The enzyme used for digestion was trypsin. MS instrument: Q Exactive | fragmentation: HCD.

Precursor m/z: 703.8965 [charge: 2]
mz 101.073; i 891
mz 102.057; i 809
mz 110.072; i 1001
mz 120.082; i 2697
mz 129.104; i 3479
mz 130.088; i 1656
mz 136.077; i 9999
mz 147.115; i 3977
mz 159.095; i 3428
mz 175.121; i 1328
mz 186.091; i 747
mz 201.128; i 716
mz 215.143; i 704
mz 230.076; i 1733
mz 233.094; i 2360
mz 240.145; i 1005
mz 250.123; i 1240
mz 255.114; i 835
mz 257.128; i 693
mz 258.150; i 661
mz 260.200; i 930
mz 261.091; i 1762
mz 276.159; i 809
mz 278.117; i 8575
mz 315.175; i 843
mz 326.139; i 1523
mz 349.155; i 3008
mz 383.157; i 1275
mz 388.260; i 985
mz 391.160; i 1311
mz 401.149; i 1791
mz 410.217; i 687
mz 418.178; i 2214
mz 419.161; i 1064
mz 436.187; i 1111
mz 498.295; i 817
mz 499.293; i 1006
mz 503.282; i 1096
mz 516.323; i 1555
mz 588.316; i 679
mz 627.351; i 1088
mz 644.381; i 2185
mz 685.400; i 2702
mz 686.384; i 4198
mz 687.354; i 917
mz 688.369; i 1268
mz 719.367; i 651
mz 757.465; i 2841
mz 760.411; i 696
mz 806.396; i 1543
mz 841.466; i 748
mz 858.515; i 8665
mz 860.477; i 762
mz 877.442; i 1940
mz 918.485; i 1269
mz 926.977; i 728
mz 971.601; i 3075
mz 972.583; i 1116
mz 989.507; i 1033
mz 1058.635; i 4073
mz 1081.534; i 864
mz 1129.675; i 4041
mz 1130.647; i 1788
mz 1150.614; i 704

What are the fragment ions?
147.115 -> y1; 260.200 -> y2; 388.260 -> y3; 516.323 -> y4; 644.381 -> y5; 757.465 -> y6; 858.515 -> y7; 971.601 -> y8; 1058.635 -> y9; 1129.675 -> y10; 278.117 -> b2; 349.155 -> b3; 436.187 -> b4; 129.104 -> y1-H2O; 130.088 -> y1-NH3; 499.293 -> y4-NH3; 627.351 -> y5-NH3; 261.091 -> b2-NH3; 418.178 -> b4-H2O; 419.161 -> b4-NH3; 250.123 -> a2; 186.091 -> int(NA); 201.128 -> int(SI); 215.143 -> int(IT); 257.128 -> int(QQ); 101.073 -> immonium Q; 136.077 -> immonium Y

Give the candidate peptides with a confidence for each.
  YNASITLQQQLK - 0.99

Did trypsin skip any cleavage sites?
No.